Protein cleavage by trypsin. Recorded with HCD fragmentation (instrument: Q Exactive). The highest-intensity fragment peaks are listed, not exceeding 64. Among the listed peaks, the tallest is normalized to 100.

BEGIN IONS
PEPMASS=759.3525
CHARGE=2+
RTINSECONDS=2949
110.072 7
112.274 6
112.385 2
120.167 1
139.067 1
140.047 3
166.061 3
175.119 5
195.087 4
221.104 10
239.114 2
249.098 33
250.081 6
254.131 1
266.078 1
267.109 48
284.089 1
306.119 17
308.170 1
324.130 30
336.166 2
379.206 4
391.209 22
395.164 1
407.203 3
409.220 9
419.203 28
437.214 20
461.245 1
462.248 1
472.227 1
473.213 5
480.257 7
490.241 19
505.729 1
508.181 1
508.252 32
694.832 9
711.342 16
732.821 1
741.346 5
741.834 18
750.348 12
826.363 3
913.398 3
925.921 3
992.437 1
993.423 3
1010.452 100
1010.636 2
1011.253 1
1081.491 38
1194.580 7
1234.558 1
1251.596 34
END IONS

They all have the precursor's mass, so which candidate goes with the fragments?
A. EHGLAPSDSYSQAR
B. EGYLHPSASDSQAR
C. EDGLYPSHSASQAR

A: EHGLAPSDSYSQAR. Match counts for b and y ions: 15 for A, 3 for B and 3 for C.

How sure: high, 99%
Fragment matches:
175.119 → y1 +R
461.245 → y4 +SQA
711.342 → y6 +SY
826.363 → y7 +D
913.398 → y8 +S
1010.452 → y9 +P
505.729 → y9^2
1081.491 → y10 +A
1194.580 → y11 +L
1251.596 → y12 +G
694.832 → y13^2 +H
267.109 → b2 +EH
324.130 → b3 +G
437.214 → b4 +L
508.252 → b5 +A
992.437 → y9-H2O
993.423 → y9-NH3
1234.558 → y12-NH3
249.098 → b2-H2O
306.119 → b3-H2O
419.203 → b4-H2O
490.241 → b5-H2O
239.114 → a2
409.220 → a4
480.257 → a5
750.348 → precursor-H2O^2
195.087 → int(HG)
308.170 → int(HGL)
379.206 → int(HGLA)
110.072 → immonium H